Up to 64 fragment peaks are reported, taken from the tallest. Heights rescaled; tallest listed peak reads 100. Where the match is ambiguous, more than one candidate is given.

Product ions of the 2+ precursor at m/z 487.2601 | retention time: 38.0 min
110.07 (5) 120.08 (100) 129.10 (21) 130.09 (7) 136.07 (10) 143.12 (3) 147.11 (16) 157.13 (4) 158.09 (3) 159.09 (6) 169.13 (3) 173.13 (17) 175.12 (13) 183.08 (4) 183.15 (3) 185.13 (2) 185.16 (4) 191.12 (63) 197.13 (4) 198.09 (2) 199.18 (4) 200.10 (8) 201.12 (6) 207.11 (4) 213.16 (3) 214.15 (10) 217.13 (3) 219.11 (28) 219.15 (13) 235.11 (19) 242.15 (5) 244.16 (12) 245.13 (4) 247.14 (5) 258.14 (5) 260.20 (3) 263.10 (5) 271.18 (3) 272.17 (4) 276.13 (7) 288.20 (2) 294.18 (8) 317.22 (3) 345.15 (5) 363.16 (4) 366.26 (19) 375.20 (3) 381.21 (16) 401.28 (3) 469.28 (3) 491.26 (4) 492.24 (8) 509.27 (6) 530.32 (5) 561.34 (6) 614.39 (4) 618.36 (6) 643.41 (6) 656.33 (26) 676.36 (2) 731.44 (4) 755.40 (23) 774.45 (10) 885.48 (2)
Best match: AFVFQSFK
How sure: almost certain
Mods: none
Theoretical neutral mass: 972.5069 Da
Intensity explained: 62%
Peaks accounted for: 120.08: F immonium; 129.10: y(1)-H2O; 130.09: y(1)-NH3; 147.11: y(1); 191.12: a(2); 207.11: SF-CO internal; 219.11: b(2); 219.15: FV-CO internal; 235.11: SF internal; 247.14: FV internal; 276.13: FQ internal; 294.18: y(2); 345.15: FQS-H2O internal; 363.16: FQS internal; 375.20: VFQ internal; 381.21: y(3); 491.26: y(4)-H2O; 492.24: y(4)-NH3; 509.27: y(4); 656.33: y(5); 755.40: y(6)

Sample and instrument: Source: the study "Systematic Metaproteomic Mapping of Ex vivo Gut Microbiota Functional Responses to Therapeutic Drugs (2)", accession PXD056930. Experimental condition: organism: human gut metagenome; material: feces (ex vivo cultured gut microbiota). Proteins were digested with trypsin. Tandem mass spectra were obtained on Orbitrap Exploris 480 by means of HCD fragmentation.